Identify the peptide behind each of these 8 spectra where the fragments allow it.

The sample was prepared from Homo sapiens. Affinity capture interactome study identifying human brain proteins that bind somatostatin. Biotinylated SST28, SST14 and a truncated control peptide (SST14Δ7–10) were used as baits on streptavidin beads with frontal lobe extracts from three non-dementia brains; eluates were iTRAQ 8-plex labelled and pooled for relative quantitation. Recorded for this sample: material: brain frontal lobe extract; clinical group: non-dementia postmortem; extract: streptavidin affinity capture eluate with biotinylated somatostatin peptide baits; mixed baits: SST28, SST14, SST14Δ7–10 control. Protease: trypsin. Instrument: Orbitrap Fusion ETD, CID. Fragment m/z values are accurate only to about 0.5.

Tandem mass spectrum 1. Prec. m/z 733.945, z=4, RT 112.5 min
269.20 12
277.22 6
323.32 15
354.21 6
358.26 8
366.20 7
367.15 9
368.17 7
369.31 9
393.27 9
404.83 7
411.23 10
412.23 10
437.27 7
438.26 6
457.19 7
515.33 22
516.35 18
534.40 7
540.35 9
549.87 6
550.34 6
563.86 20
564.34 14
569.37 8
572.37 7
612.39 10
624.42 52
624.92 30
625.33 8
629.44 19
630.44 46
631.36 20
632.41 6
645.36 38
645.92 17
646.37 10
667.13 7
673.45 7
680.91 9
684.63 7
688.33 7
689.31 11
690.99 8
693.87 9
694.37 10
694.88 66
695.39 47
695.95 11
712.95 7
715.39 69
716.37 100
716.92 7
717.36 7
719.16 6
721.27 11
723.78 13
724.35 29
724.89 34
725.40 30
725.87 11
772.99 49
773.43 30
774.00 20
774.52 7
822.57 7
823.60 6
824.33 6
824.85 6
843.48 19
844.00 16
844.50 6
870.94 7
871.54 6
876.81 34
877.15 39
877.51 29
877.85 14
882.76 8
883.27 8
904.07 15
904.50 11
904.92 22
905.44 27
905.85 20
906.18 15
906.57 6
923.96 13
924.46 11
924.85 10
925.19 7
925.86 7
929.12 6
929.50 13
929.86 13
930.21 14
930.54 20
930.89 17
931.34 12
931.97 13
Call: [+304.2054]-K[+304.2054]AGNFYVPAEPK[+304.2054]LAFVIR
Conf.: 0.99
Modified residues: an iTRAQ 8-plex tag on the N-terminus, an iTRAQ 8-plex tag on K1 and an iTRAQ 8-plex tag on K12
Matched intensity: 19%
Fragment ions: y4 (534.40), y8²⁺ (624.42), y10²⁺ (724.89), y11²⁺ (772.99), y12²⁺ (822.57), y13²⁺ (904.07), b5²⁺ (563.86), b6²⁺ (645.36), b7²⁺ (694.88), b10²⁺ (843.48), y3-H2O or b1²⁺ (369.31)

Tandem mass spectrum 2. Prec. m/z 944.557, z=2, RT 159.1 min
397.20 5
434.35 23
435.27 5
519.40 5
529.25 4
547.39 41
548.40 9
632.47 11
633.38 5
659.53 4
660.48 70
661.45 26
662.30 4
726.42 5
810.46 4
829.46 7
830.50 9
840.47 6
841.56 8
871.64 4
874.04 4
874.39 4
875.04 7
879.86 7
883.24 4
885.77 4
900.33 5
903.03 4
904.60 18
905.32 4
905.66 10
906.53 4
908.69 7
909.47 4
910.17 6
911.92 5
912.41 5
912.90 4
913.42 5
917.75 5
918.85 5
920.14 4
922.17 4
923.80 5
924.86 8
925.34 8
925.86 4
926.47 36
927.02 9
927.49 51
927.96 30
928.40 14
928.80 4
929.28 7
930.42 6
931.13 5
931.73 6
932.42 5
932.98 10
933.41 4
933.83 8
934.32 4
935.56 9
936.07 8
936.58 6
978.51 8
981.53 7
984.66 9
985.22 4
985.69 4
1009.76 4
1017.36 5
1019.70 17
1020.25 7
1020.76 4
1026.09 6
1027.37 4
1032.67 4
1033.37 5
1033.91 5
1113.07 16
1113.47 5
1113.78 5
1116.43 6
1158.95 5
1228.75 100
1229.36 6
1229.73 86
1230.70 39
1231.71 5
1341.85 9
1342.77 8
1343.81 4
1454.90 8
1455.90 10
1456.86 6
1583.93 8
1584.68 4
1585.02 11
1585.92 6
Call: [+304.2054]-ELIPNIPFQMLLR
Conf.: 0.75
Fragment ions: y7 (904.60), y10 (1228.75), y11 (1341.85), y12 (1454.90), b1 (434.35), b2 (547.39), b5 (871.64), b6 (984.66), b11-NH3 (1583.93), a2 (519.40), a3 (632.47), y5 or b3 (660.48), precursor-H2O²⁺ (935.56), b1 13C (435.27), b2 13C (548.40), y11 13C (1342.77)

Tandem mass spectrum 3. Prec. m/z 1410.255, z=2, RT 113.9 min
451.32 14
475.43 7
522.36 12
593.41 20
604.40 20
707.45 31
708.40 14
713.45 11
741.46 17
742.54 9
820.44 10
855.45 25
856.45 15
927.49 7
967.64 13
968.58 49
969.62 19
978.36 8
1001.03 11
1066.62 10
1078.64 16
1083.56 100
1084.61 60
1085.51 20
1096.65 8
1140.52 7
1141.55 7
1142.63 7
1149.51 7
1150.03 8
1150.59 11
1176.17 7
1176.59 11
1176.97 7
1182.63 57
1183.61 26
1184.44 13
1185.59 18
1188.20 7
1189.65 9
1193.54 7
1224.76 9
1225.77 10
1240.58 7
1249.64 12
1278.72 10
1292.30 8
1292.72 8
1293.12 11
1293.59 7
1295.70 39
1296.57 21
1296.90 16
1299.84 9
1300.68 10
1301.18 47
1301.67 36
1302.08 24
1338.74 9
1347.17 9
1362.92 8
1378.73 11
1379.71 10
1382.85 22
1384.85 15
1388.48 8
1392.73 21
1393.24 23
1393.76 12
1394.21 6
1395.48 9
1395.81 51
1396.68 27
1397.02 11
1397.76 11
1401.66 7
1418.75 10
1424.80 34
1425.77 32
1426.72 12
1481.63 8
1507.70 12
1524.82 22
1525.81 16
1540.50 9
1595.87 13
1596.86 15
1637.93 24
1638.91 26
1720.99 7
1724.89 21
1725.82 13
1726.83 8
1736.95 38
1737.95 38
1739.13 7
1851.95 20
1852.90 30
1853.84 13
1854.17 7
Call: [+304.2054]-LGEHNIDVLEGNEQFINAAK[+304.2054]
Conf.: 0.99
Modified residues: an iTRAQ 8-plex tag on the N-terminus and an iTRAQ 8-plex tag on K20
Matched intensity: 64%
Fragment ions: y1 (451.32), y2 (522.36), y3 (593.41), y4 (707.45), y5 (820.44), y6 (967.64), y8 (1224.76), y9 (1338.74), y10 (1395.81), y11 (1524.82), y12 (1637.93), y13 (1736.95), y14 (1851.95), b2 (475.43), b3 (604.40), b4 (741.46), b5 (855.45), b6 (968.58), b7 (1083.56), b8 (1182.63), b9 (1295.70), b10 (1424.80), b12 (1595.87), b13 (1724.89), b14 (1852.90), b18²⁺ (1149.51), y7-NH3 (1078.64), y10-NH3 (1378.73), b7-NH3 (1066.62), b9-NH3 (1278.72), a4 (713.45), y4 13C (708.40), b4 13C (742.54), b5 13C (856.45), b6 13C (969.62), b7 13C (1084.61), b8 13C (1183.61), b9 13C (1296.57), y10-NH3 13C (1379.71), y10 13C (1396.68), b10 13C (1425.77), y11 13C (1525.81), b12 13C (1596.86), y12 13C (1638.91), b13 13C (1725.82), y13 13C (1737.95), b14 13C (1853.84)

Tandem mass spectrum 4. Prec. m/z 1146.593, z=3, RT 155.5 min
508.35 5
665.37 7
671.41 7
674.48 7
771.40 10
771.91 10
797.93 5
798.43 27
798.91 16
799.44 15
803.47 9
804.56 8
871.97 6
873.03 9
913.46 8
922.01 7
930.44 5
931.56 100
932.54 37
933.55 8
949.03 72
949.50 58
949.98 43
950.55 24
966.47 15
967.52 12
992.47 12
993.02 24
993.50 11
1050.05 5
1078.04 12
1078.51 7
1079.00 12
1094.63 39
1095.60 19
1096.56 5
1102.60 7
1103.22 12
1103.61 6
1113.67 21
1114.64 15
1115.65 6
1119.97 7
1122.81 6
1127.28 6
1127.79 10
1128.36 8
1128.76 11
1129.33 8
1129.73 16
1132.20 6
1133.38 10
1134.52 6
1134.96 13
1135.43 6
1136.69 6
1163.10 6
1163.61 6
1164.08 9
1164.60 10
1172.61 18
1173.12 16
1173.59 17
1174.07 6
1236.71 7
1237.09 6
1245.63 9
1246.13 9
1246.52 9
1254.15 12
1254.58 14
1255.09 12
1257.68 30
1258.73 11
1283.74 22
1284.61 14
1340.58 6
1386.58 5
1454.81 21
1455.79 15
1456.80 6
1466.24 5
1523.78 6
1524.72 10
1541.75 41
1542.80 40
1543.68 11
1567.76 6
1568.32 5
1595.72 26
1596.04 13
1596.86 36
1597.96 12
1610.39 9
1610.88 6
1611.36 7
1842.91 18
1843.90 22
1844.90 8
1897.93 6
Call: [+304.2054]-VGNVEYFGLGNSPGFPLQYYPYYGK[+304.2054]
Conf.: 0.99
Modified residues: an iTRAQ 8-plex tag on the N-terminus and an iTRAQ 8-plex tag on K25
Matched intensity: 48%
Fragment ions: y2 (508.35), y3 (671.41), y5 (931.56), y6 (1094.63), y7 (1257.68), y10²⁺ (798.43), y11²⁺ (871.97), y13²⁺ (949.03), y14²⁺ (992.47), y16²⁺ (1078.04), y17²⁺ (1134.96), y18²⁺ (1163.10), y19²⁺ (1236.71), b4 (674.48), b5 (803.47), b6 (966.47), b7 (1113.67), b9 (1283.74), b11 (1454.81), b12 (1541.75), b12²⁺ (771.40), b15 (1842.91), b15²⁺ (922.01), b19²⁺ (1172.61), b20²⁺ (1254.58), b12-H2O (1523.78), y5 13C (932.54), b7 13C (1114.64), y7 13C (1258.73), b9 13C (1284.61), b11 13C (1455.79), b12 13C (1542.80), b15 13C (1843.90)

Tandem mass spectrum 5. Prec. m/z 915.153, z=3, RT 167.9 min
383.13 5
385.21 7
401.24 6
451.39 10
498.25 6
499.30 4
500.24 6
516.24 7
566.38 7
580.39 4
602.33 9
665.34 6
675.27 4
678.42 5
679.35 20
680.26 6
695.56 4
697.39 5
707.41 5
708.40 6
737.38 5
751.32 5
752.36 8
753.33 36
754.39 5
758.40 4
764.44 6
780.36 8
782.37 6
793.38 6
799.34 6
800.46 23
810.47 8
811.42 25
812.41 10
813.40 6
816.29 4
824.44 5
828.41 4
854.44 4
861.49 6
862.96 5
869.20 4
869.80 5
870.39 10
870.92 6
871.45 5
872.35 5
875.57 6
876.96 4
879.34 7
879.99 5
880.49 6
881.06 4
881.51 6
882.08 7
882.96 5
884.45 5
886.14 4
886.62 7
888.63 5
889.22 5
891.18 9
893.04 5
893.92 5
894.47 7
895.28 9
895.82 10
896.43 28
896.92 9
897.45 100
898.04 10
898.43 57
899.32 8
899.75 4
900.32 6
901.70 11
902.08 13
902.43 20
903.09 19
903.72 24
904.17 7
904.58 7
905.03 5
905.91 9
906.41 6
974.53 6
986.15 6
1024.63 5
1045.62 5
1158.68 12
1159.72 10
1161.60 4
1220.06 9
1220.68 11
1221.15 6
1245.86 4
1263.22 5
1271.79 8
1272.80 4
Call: [+304.2054]-SLQDIIAILGM[+15.9949]DELSEEDK[+304.2054]
Conf.: 0.90
Modified residues: an iTRAQ 8-plex tag on the N-terminus, oxidation on M11 and an iTRAQ 8-plex tag on K19
Matched intensity: 8%
Fragment ions: y1 (451.39), y2 (566.38), y4 (824.44), y6 (1024.63), b5 (861.49), b6 (974.53), b7 (1045.62), b8 (1158.68), b9 (1271.79), b8 13C (1159.72), b9 13C (1272.80)

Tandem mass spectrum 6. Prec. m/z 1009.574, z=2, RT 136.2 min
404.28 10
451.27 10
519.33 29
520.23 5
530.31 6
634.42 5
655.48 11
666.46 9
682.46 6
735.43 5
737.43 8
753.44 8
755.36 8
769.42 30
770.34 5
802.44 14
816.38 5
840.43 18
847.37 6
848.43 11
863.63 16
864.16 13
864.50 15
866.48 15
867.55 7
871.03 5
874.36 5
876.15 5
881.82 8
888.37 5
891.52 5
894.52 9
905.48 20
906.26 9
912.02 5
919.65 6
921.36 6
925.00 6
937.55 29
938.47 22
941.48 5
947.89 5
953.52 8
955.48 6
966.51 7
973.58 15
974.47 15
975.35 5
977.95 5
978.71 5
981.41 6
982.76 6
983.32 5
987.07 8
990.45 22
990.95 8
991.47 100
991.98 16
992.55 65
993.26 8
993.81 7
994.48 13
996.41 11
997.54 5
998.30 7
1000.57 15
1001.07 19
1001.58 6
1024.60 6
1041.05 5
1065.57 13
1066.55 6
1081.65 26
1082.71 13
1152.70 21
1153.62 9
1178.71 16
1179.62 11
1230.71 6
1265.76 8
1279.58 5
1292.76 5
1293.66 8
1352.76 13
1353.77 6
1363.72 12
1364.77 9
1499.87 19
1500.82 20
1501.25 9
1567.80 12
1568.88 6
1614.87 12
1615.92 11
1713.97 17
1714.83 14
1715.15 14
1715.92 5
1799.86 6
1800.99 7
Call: [+304.2054]-VDFSLAGALNAGFK[+304.2054]
Conf.: 0.99
Modified residues: an iTRAQ 8-plex tag on the N-terminus and an iTRAQ 8-plex tag on K14
Matched intensity: 41%
Fragment ions: y1 (451.27), y3 (655.48), y5 (840.43), y6 (953.52), y7 (1024.60), y8 (1081.65), y9 (1152.70), y10 (1265.76), y11 (1352.76), y12 (1499.87), y13 (1614.87), b1 (404.28), b2 (519.33), b3 (666.46), b4 (753.44), b5 (866.48), b6 (937.55), b7 (994.48), b8 (1065.57), b9 (1178.71), b10 (1292.76), b11 (1363.72), b13 (1567.80), b4-H2O (735.43), b5-H2O (848.43), b6-H2O (919.65), precursor-H2O²⁺ (1000.57), b2 13C (520.23), b5 13C (867.55), b6 13C (938.47), b8 13C (1066.55), y8 13C (1082.71), y9 13C (1153.62), b9 13C (1179.62), y11 13C (1353.77), b11 13C (1364.77), y12 13C (1500.82), b13 13C (1568.88), y13 13C (1615.92)

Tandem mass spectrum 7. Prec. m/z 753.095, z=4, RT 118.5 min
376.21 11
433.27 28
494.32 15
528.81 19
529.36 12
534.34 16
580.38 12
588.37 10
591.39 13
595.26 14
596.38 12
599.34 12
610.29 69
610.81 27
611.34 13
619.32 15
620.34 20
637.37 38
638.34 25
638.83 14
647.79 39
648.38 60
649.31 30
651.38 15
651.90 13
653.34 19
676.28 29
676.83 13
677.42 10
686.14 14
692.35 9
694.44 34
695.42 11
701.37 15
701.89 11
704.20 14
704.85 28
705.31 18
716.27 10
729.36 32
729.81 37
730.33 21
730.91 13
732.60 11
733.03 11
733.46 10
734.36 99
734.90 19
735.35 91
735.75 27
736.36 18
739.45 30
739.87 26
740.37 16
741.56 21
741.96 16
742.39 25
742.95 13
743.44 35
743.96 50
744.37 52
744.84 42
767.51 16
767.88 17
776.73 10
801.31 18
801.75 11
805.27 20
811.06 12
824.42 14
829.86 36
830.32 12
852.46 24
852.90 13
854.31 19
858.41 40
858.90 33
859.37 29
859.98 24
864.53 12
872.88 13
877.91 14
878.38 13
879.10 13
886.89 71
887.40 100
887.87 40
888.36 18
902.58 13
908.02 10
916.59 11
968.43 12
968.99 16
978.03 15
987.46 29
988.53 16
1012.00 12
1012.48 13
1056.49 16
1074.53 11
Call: [+304.2054]-GGGGSFGYSYGGGSGGGFSASSLGGGFGGGSR
Conf.: 0.99
Modified residues: an iTRAQ 8-plex tag on the N-terminus
Matched intensity: 21%
Fragment ions: y4 (376.21), y5 (433.27), y6 (580.38), y7 (637.37), y8 (694.44), y10 (864.53), y17²⁺ (729.81), y20²⁺ (829.86), y21²⁺ (858.41), y22²⁺ (887.40), y24²⁺ (1012.00), b6 (767.51), b7 (824.42), b8 (987.46), b9 (1074.53), b5 or y7-NH3 (620.34), y8 13C (695.42), b8 13C (988.53)

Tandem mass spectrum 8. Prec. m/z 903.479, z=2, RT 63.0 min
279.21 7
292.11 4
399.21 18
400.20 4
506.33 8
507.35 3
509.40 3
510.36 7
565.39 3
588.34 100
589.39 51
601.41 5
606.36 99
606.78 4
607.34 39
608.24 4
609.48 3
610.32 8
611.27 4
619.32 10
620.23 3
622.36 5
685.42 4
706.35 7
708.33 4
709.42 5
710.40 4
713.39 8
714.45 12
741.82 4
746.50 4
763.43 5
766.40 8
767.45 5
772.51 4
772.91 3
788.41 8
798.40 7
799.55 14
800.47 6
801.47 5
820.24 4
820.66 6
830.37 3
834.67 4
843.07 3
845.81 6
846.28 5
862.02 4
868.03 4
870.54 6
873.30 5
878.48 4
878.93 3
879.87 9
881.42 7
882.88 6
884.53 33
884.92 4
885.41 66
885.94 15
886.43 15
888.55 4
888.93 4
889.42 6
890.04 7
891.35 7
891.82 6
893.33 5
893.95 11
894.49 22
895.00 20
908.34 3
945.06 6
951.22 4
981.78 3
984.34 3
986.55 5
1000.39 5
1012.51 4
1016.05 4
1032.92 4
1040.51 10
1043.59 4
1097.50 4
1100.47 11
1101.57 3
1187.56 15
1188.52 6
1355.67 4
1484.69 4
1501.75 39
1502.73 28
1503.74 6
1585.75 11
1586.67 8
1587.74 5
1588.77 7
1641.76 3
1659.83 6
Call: [+304.2054]-GGSISGGGYGSGGGK[+304.2054]
Conf.: 0.90
Modified residues: an iTRAQ 8-plex tag on the N-terminus and an iTRAQ 8-plex tag on K15
Matched intensity: 15%
Fragment ions: y3 (565.39), y4 (622.36), y5 (709.42), y6 (766.40), y8 (986.55), y9 (1043.59), y10 (1100.47), y11 (1187.56), b3 (506.33), b4 (619.32), b5 (706.35), b6 (763.43), b9 (1040.51), b10 (1097.50), b14 (1355.67), b4-H2O (601.41), a9 (1012.51), precursor-H2O²⁺ (894.49), b3 13C (507.35), b4 13C (620.23), y6 13C (767.45), y10 13C (1101.57), y11 13C (1188.52)